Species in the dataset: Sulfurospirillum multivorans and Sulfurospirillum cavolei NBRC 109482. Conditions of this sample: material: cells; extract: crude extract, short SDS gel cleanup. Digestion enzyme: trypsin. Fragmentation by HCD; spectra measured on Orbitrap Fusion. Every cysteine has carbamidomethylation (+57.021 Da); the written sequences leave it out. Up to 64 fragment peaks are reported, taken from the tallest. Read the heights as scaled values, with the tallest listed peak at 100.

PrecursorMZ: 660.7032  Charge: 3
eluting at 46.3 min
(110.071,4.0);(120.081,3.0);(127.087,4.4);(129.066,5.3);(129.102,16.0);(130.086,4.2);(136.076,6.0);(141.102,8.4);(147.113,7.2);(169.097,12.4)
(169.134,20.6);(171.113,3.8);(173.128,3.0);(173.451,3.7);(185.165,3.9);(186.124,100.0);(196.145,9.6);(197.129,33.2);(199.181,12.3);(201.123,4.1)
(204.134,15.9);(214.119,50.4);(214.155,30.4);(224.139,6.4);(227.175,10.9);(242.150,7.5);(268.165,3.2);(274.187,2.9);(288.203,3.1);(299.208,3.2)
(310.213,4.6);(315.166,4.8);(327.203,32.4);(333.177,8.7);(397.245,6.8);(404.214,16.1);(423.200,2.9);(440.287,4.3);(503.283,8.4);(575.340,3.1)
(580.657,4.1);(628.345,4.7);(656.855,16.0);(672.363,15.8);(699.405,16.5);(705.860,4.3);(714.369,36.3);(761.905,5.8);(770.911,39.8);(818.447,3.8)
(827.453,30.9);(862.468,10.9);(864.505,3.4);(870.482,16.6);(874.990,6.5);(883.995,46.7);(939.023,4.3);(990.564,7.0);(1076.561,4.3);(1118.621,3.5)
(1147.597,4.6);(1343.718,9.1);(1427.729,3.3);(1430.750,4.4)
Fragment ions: imm H at 110.07, y1-H2O at 129.10, y1-NH3 at 130.09, imm Y at 136.08, y1 at 147.11, internal PV-CO at 169.13, internal VA at 171.11, a2 at 186.12, internal PV at 197.13, internal LI-CO at 199.18, y2 at 204.13, b2 at 214.12, internal LI at 227.18, a3 at 299.21, y3-H2O at 315.17, b3 at 327.20, y3 at 333.18, y4 at 404.21, internal IN[Deamidated]GH at 423.20, b4 at 440.29, y5 at 503.28, y11(2+) at 628.35, y12(2+) at 656.86, y7 at 699.41, y13-NH3(2+) at 705.86, y13(2+) at 714.37, y14-H2O(2+) at 761.91, y14(2+) at 770.91, y15-H2O(2+) at 818.45, y15(2+) at 827.45, y16-H2O(2+) at 874.99, y16(2+) at 884.00, y9 at 990.56, y13 at 1427.73
Top hit: NVLIIN[Deamidated]GHQKYPVVAEGK
Match confidence: 99%
Modified residues: deamidation on N6; Explained intensity: 74%; Bonds covered: 13 of 17; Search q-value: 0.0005; Taxon: Sulfurospirillum multivorans; Observed mass: 1979.088 Da; Order not fixed by the main ion series: N1-V2, H8-Q9, K10-Y11, P12-V13